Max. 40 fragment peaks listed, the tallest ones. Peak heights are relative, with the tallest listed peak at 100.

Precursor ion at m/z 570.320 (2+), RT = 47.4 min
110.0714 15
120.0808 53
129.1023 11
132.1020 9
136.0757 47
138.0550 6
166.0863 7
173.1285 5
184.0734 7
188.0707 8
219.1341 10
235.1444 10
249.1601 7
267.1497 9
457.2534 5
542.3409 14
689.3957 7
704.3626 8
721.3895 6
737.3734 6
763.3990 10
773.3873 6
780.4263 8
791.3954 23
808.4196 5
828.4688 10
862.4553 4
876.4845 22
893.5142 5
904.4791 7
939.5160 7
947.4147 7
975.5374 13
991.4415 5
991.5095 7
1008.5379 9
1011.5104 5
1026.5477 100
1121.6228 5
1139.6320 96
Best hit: FFRNRSISL
How sure: very high, 99%
PTMs: none | Molecular formula: C52H82N16O13 | Calculated mass: 1138.6247 Da | Bonds covered: 5 of 8 | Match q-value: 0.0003 | Residues the ladder does not order: F1-R3, N4-R5
Peak assignments: prec+ at 1139.6320, immonium F at 120.0808, b6-NH3+ at 791.3954, y8-NH3+ at 975.5374, y2+ at 219.1341, y7-NH3+ at 828.4688, y1+ at 132.1020, b8+ at 1008.5379, a2+ at 267.1497, b5-NH3+ at 704.3626, a6+ at 780.4263, b7-NH3+ at 904.4791, y6+ at 689.3957, b8-NH3+ at 991.5095, b5+ at 721.3895, b6+ at 808.4196

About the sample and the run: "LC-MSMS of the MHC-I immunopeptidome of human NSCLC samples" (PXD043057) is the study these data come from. The sample is from Homo sapiens. Sample conditions: material: lung tumor tissue; clinical group: non-small cell lung carcinoma; extract: MHC class I immunoprecipitation (W6/32), eluted peptides. The experiment did not involve protease digestion of the sample. The spectra were recorded on orbitrap.